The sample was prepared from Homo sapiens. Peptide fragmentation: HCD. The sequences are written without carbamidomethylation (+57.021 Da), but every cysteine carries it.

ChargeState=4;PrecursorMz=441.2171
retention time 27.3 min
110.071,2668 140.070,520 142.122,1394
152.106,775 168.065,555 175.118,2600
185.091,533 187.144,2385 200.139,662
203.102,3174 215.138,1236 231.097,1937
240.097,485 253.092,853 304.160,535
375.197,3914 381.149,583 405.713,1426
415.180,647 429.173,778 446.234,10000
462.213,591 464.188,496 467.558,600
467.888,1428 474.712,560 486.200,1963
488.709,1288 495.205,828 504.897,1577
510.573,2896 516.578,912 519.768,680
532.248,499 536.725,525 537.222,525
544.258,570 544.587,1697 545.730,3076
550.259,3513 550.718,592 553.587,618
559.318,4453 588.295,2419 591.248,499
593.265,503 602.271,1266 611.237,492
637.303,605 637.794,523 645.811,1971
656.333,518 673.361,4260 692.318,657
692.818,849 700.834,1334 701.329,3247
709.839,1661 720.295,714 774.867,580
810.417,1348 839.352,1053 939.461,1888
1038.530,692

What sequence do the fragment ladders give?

For precursor m/z 441.2171 and charge 4+: neutral mass 1760.839 Da.

y ions in order from the C-terminus, measured from water plus a proton (19.018):
y1 175.118: +156.100 = R
y2 304.160: +129.042 = E
y3 375.197: +71.037 = A
y4 446.234: +71.037 = A
y5 559.318: +113.084 = L/I
y6 673.361: +114.043 = N
y7 810.417: +137.056 = H
y8 939.461: +129.044 = E
y9 1038.530: +99.069 = V
From the final y ion to the whole peptide (MH+): 723.32 = an unread stretch

That gives {723.32}VEHNLAAER; these steps do not settle the rest. Mass does not tell L from I, so L stands for either.

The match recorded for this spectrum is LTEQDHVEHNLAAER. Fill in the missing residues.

- LTEQDH: calculated 723.319, observed 723.32
Whole peptide: calculated 1760.844 Da, measured 1760.839.

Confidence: 99%
Peak annotations:
mz,ion
110.071,imm H
175.118,y1
187.144,a2
203.102,int. TE-CO
215.138,b2
231.097,int. TE
253.092,int. DH
304.160,y2
375.197,y3
381.149,int. QDH
405.713,y7++
446.234,y4
516.578,y13+++
519.768,y9++
550.259,y14+++
559.318,y5
588.295,y10++
593.265,b10-H2O++
602.271,b10++
637.303,y11-NH3++
645.811,y11++
656.333,y6-NH3
673.361,y6
700.834,y12-H2O++
701.329,y12-NH3++
709.839,y12++
810.417,y7
939.461,y8
1038.530,y9